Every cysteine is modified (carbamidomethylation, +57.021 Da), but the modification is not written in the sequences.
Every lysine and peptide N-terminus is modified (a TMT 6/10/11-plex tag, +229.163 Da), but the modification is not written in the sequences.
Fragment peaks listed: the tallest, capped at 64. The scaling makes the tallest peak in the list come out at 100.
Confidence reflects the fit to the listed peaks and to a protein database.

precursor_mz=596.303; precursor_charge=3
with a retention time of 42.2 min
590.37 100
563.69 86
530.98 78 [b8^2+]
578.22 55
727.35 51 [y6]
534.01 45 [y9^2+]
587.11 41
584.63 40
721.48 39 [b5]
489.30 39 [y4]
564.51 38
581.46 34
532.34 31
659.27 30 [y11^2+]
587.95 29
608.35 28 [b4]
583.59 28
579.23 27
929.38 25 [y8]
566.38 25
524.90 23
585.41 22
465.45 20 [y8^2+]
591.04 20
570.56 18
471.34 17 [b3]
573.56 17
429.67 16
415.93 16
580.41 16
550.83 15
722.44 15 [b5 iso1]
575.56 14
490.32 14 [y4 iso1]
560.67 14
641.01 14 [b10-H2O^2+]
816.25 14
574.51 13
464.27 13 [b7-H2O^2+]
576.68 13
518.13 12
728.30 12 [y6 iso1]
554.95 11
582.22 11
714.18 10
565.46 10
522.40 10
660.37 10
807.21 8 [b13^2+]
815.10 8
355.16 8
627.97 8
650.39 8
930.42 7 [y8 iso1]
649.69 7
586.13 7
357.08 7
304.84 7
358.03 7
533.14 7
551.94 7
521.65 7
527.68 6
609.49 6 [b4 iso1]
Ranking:
  GIAHLHSDHTPCGR: 0.99
Chemical formula: C72[13C]4H120N25[15N]O22S; Calculated monoisotopic mass: 1785.8896 Da; Share of listed intensity explained: 33%; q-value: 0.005

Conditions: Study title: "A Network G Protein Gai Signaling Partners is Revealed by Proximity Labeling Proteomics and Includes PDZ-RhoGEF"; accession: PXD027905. Sample origin: Homo sapiens. The study used BioID2 proximity labeling in intact cells to find proteins that selectively interact with the GTP-bound (active) form of Gαi1. Biotinylated proteins from cells expressing BioID2-tagged Gαi1 constructs, including a constitutively active mutant, were compared by TMT 10-plex quantitative proteomics. All conditions are multiplexed in one pooled, fractionated sample. Peptides were produced with trypsin as the protease. Note that the data were acquired on Orbitrap Fusion with CID fragmentation. Fragment m/z values are accurate only to about 0.5.